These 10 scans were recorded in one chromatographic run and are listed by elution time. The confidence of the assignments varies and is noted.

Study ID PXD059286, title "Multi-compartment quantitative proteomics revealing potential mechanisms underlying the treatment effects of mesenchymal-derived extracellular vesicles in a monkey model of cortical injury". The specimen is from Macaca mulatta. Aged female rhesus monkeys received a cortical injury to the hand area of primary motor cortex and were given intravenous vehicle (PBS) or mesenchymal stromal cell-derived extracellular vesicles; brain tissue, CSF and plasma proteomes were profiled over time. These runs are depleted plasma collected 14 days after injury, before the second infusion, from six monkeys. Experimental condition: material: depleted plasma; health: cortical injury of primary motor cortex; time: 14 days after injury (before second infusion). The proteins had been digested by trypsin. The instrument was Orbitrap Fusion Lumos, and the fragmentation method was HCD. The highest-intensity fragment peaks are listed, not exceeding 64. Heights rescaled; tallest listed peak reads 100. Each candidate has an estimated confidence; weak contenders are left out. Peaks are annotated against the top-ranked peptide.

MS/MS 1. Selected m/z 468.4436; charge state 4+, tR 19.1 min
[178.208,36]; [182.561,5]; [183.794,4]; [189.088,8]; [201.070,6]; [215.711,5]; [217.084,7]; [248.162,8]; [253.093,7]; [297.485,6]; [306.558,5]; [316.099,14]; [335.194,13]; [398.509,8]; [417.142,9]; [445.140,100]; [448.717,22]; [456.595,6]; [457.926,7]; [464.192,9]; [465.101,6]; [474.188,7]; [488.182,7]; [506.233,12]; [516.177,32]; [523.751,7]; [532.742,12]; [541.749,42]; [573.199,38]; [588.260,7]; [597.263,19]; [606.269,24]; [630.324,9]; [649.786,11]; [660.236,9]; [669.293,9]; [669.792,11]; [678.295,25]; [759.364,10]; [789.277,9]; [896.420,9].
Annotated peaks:
y2: 248.162
y3: 335.194
y6: 630.324
y7: 759.364
y8: 896.420
y8++: 448.717
y9++: 506.233
y10++: 541.749
y11++: 606.269
y12++: 649.786
y13++: 678.295
b3: 316.099
b4: 445.140
b5: 516.177
b6: 573.199
b7: 660.236
b8: 789.277
y10-H2O++: 532.742
y11-H2O++: 597.263
y13-H2O++: 669.293
y13-NH3++: 669.792
b2-H2O: 201.070
a5: 488.182
precursor-NH3++++: 464.192
ST internal: 189.088
SE internal: 217.084
DH internal: 253.093
Top hit: M[+15.9949]AD[-18.0106]EAGSEADHEGTHSTK
Match confidence: 75%
Other candidates: M[+15.9949]ADE[-18.0106]AGSEADHEGTHSTK, probability 10%; something else, probability 15%

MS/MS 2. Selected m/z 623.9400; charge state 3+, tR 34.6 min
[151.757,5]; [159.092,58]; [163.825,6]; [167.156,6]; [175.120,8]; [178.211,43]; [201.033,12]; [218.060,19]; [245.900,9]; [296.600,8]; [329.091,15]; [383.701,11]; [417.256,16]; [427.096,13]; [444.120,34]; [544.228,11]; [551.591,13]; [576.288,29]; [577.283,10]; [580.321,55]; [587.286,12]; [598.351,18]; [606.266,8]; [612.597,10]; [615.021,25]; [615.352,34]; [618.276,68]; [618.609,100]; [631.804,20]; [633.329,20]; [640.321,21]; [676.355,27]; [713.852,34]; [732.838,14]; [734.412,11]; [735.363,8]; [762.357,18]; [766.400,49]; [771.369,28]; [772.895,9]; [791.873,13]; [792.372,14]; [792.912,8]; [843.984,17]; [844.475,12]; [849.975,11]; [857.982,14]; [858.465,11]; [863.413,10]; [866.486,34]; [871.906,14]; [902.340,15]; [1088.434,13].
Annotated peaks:
y6: 734.412
y9++: 576.288
y10++: 640.321
y11++: 713.852
y12++: 771.369
b2: 201.033
b3: 329.091
b4: 444.120
y10-NH3++: 631.804
y12-H2O++: 762.357
b4-NH3: 427.096
precursor-NH3+++: 618.276
precursor-NH3+++ isotope: 618.609
Top hit: C[+39.9949]GQDFQC[+57.0215]KETGRC[+57.0215]LK
Match confidence: 40%
Other candidates: something else, probability 60%

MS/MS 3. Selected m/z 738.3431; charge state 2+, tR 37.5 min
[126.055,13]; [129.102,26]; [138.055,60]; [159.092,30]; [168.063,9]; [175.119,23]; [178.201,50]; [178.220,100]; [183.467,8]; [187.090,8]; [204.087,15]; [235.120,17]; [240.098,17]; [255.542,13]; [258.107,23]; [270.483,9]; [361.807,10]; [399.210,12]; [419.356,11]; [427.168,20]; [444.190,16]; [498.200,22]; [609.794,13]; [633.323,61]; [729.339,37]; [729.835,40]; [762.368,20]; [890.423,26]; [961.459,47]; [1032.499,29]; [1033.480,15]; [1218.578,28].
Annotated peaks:
y1: 175.119
y3: 399.210
y5: 633.323
y6: 762.368
y7: 890.423
y8: 961.459
y9: 1032.499
y10: 1218.578
y10++: 609.794
b2: 258.107
b3: 444.190
b2-H2O: 240.098
b3-NH3: 427.168
b4-NH3: 498.200
precursor-H2O++: 729.339
precursor-NH3++: 729.835
PH internal: 235.120
W immonium: 159.092
Top hit: QEWAAQEPHSHR
Match confidence: 99%
Modified residues: none; Monoisotopic mass: 1474.6702 Da; Order not shown by the fragments: Q1-E2, P8-H9, S10-H11

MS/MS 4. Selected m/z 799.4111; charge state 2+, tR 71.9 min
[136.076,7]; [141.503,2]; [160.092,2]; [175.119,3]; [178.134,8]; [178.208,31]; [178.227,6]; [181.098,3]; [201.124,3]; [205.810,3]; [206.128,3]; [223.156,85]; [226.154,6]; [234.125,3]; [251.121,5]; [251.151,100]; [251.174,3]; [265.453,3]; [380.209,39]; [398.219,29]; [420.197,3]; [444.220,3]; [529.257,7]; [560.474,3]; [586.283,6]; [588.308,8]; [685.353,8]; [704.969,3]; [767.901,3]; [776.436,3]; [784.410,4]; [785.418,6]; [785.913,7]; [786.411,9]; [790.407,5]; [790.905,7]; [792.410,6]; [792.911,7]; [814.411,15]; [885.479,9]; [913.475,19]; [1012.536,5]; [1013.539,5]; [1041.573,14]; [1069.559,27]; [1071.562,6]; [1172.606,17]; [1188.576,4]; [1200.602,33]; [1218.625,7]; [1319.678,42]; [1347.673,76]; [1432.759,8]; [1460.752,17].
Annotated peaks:
y1: 175.119
y8: 1071.562
y9: 1200.602
y10: 1347.673
y11: 1460.752
b2: 251.151
b3: 398.219
b3-H2O: 380.209
a2: 223.156
precursor-H2O++: 790.407
precursor-NH3++: 790.905
Top hit: HIFEEC[+57.0215]IKKTLR plus an aluminium ion in place of three protons (+23.958 Da), site not determined
Match confidence: 40%
Other candidates: something else, probability 60%

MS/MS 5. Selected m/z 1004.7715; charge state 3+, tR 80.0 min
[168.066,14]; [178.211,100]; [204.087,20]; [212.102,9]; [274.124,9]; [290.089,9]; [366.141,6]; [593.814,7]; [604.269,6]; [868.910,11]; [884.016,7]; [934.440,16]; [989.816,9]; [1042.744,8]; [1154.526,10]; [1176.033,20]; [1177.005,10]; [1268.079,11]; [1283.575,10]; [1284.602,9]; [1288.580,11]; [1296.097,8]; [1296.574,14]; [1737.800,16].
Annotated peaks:
y8: 934.440
y10: 1154.526
y11: 1283.575
y15: 1737.800
y20++: 1176.033
y22++: 1268.079
y23++: 1296.574
b2: 274.124
Top hit: LC[+57.0215]M[+15.9949]GPSPNLC[+57.0215]EPN[+0.9840]NKEGYYGYTGAFR
Match confidence: 30%
Other candidates: LC[+57.0215]M[+15.9949]GPSPNLC[+57.0215]EPNN[+0.9840]KEGYYGYTGAFR, probability 30%; LC[+57.0215]M[+15.9949]GPSPN[+0.9840]LC[+57.0215]EPNNKEGYYGYTGAFR, probability 25%; something else, probability 15%

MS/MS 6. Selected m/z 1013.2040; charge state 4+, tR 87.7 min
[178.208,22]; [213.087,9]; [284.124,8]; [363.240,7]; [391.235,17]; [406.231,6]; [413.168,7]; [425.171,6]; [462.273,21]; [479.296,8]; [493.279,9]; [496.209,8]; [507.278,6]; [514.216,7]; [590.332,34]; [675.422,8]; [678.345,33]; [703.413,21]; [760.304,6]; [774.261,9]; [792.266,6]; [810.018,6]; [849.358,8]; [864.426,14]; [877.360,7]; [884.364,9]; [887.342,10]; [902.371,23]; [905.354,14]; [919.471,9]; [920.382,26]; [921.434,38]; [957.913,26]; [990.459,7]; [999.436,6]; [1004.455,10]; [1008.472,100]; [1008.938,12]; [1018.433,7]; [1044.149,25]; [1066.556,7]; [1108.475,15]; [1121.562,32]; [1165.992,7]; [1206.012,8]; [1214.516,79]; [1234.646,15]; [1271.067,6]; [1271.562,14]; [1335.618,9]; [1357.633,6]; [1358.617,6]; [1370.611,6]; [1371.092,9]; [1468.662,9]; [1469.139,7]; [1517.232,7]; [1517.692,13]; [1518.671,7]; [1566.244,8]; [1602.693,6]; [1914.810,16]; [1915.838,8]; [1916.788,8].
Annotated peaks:
y9: 919.471
y10: 1066.556
y12: 1357.633
y17: 1914.810
y17++: 957.913
y20++: 1108.475
y21++: 1165.992
y22++: 1214.516
y22+++: 810.018
y23++: 1271.067
y25++: 1370.611
y27++: 1468.662
y29+++: 1044.149
b10: 920.382
y22-NH3++: 1206.012
b8-H2O: 760.304
b10-H2O: 902.371
b11-H2O: 999.436
precursor-NH3++++: 1008.938
PDA internal: 284.124
PPPV internal: 391.235
PDAE internal: 413.168
PPPVA internal: 462.273
PPVAQ internal: 493.279
PDAET internal: 514.216
PPPVAQ internal: 590.332
y23++ isotope: 1271.562
Top hit: C[+57.0215]SGTEGSVAAPPPVAQLPDAETPSEEDC[+57.0215]MFGN[-17.0265]GKGYRGK
Match confidence: 35%
Other candidates: something else, probability 65%

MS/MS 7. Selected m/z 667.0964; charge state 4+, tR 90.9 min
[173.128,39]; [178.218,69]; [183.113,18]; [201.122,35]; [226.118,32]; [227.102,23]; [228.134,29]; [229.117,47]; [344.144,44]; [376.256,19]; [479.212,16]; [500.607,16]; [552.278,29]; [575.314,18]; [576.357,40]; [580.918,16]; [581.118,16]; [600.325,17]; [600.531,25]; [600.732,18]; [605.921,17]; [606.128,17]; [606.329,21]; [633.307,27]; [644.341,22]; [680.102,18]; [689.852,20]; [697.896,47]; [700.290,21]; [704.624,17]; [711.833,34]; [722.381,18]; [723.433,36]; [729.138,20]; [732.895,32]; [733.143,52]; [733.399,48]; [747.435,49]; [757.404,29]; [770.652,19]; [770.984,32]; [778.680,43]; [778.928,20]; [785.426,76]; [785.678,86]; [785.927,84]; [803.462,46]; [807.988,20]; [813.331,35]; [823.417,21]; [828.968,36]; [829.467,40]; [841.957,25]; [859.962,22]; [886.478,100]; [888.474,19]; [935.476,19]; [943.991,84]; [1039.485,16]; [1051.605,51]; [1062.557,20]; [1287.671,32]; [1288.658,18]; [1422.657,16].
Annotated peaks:
y7: 803.462
y9: 1062.557
y11: 1287.671
y11++: 644.341
b2: 201.122
b11++: 633.307
b12++: 689.852
b2-H2O: 183.113
a2: 173.128
Top hit: SITC[+57.0215]IHGVWT[-18.0106]QLPQC[+57.0215]VATDQLKK
Match confidence: 20%
Other candidates: SIT[-18.0106]C[+57.0215]IHGVWTQLPQC[+57.0215]VATDQLKK, probability 15%; something else, probability 65%

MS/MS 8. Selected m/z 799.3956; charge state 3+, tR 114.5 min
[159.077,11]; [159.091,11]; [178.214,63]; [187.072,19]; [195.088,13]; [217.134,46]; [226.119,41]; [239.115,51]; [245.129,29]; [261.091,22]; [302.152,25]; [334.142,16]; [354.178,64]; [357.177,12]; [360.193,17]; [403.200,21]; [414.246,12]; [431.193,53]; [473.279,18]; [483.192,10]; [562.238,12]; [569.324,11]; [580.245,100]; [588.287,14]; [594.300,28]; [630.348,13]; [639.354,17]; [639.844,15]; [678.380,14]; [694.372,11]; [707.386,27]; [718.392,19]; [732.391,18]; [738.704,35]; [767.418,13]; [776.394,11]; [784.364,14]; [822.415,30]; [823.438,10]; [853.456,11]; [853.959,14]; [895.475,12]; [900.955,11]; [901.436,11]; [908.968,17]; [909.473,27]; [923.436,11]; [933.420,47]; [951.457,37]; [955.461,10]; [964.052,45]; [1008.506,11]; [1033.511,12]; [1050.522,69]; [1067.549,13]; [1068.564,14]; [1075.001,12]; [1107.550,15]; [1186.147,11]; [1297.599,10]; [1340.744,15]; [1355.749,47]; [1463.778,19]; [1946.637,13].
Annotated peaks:
y4: 483.192
y5: 580.245
y8: 933.420
b2: 239.115
b5: 594.300
b6: 707.386
b7: 822.415
b8: 951.457
b9: 1050.522
b11++: 639.354
b12: 1463.778
b12++: 732.391
b15++: 908.968
y2-H2O: 261.091
y5-H2O: 562.238
b7-NH3++: 403.200
b9-NH3: 1033.511
b11-H2O++: 630.348
PFG internal: 302.152
FGE internal: 334.142
PQQ internal: 354.178
QID internal: 357.177
PFGE internal: 431.193
W immonium: 159.091
b15++ isotope: 909.473
Top hit: HTLNQIDEVKVWPQQPFGEM
Match confidence: 99%
Modified residues: none; Monoisotopic mass: 2395.1631 Da; Order not shown by the fragments: H1-T2, L3-Q5, K10-V11, P13-Q15, F17-M20

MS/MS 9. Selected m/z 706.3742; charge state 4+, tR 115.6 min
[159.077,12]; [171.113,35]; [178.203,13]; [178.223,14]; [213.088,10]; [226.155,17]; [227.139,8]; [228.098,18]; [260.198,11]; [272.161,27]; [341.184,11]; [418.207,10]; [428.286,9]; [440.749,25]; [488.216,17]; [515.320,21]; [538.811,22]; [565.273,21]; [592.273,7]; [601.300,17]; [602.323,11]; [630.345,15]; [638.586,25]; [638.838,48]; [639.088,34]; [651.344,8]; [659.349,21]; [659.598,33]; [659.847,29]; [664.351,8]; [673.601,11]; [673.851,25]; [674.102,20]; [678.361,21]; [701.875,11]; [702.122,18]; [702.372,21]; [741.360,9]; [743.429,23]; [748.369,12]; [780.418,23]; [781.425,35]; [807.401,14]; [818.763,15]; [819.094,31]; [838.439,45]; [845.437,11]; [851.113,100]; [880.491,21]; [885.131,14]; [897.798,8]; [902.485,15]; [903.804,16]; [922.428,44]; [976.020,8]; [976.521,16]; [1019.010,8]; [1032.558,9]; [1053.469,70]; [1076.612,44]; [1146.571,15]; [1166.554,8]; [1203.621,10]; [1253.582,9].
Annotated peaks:
y2: 260.198
y4: 428.286
y5: 515.320
y6: 630.345
y7: 743.429
y8: 880.491
y8++: 440.749
y10: 1076.612
y10++: 538.811
y16++: 838.439
y17++: 902.485
y18++: 976.020
y19++: 1032.558
y21+++: 780.418
y22+++: 818.763
y23+++: 851.113
y23++++: 638.586
y25+++: 903.804
b2: 171.113
b3: 272.161
b7-H2O: 741.360
precursor-H2O++++: 701.875
precursor-NH3++++: 702.122
PDFQ internal: 488.216
PDFQL internal: 601.300
PDFQLF internal: 748.369
y23++++ isotope: 638.838
y23++++ 2nd isotope: 639.088
precursor-NH3++++ isotope: 702.372
y22+++ isotope: 819.094
y18++ isotope: 976.521
Top hit: LGTPDFQLFKN[+0.9840]GVAQEPVHLDSPAIK
Match confidence: 45%
Other candidates: LGTPDFQLFKNGVAQ[+0.9840]EPVHLDSPAIK, probability 15%; something else, probability 40%

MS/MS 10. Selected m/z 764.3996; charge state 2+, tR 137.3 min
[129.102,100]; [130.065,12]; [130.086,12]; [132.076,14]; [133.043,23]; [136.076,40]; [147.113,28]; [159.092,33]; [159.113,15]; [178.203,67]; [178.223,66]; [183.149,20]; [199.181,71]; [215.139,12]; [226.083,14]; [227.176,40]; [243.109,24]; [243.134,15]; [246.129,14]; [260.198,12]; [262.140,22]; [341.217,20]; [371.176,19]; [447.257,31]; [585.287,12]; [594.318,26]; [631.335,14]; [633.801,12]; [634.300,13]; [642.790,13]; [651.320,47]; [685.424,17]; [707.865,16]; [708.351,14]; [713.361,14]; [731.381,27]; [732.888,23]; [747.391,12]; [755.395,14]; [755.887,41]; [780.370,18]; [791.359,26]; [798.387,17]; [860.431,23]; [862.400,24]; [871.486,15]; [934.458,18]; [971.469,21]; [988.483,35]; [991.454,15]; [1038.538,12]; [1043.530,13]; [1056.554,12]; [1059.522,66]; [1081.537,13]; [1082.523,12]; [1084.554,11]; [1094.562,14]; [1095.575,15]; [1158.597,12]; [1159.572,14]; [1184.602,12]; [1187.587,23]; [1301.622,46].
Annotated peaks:
y1: 147.113
y2: 262.140
y4: 447.257
y5: 594.318
y6: 731.381
y7: 860.431
y8: 988.483
y9: 1059.522
y10: 1187.587
y11: 1301.622
y11++: 651.320
y12++: 707.865
b2: 227.176
b3: 341.217
b8: 934.458
b9: 1081.537
y1-H2O: 129.102
y1-NH3: 130.086
y6-H2O: 713.361
y8-NH3: 971.469
y10-H2O++: 585.287
y11-NH3++: 642.790
a2: 199.181
precursor-H2O++: 755.395
precursor-NH3++: 755.887
NQ internal: 243.109
Top hit: LLNQAQEHFGKDK
Match confidence: 99%
Modified residues: none; Monoisotopic mass: 1526.7841 Da; Order not shown by the fragments: G10-K11